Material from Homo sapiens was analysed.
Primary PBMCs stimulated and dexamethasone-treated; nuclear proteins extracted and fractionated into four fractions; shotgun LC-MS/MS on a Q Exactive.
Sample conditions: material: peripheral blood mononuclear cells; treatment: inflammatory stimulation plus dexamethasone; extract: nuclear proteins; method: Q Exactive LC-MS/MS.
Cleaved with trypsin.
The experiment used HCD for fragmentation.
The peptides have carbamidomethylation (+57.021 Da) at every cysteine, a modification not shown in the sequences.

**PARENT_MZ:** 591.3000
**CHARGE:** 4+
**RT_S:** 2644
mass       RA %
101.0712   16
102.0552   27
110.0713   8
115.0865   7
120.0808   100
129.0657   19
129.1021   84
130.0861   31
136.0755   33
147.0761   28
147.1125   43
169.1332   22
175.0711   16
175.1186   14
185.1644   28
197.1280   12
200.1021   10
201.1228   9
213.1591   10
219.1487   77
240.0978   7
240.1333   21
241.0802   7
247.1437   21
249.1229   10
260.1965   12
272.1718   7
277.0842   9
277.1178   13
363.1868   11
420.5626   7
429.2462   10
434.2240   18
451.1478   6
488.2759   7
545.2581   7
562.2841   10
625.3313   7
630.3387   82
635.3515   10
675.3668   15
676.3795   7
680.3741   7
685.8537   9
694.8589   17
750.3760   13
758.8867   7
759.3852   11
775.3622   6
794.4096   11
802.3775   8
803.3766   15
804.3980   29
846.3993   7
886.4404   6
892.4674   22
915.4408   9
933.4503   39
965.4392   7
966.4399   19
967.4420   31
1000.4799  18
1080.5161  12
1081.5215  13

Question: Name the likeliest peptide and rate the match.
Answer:
  SSM(ox)EKPVAQEPERIEFGGNIK | almost certain, 99%

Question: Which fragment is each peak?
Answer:
| m/z | ion |
|---|---|
| 101.07 | imm. Q |
| 102.06 | imm. E |
| 120.08 | imm. F |
| 129.10 | y1-H2O |
| 130.09 | y1-NH3 |
| 147.08 | a2 |
| 147.11 | y1 |
| 175.07 | b2 |
| 260.20 | y2 |
| 420.56 | y11+++ |
| 451.15 | b4 |
| 488.28 | y5 |
| 625.33 | internal-PERIE |
| 630.34 | y11++ |
| 635.35 | y6 |
| 685.85 | y12-H2O++ |
| 694.86 | y12++ |
| 750.38 | y13-NH3++ |
| 758.89 | y13++ |
| 759.39 | y13++ M+1 |
| 775.36 | b7 |
| 794.41 | y14++ |
| 846.40 | b8 |
| 892.47 | y16++ |